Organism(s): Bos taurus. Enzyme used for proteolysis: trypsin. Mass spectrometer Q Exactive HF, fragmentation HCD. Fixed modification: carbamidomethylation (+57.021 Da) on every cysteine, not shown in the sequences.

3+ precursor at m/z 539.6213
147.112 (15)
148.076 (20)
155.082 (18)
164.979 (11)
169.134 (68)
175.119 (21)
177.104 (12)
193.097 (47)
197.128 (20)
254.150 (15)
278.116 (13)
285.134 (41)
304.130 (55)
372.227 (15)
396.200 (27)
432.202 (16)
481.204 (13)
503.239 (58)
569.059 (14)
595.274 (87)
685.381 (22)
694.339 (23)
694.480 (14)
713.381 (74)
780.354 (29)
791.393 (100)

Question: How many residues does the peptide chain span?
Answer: The peptide is 14 residues long.

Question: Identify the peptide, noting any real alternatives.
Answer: HFFAPLLPVGFEDK
Estimated confidence: almost certain, 99%

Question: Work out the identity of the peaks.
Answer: 147.112 y1 | 169.134 int. PV-28 | 197.128 int. PV | 254.150 int. PVG | 285.134 b2 | 396.200 y7^2 | 432.202 b3 | 503.239 b4 | 595.274 y5 | 685.381 a6 | 694.339 y6 | 713.381 b6 | 791.393 y7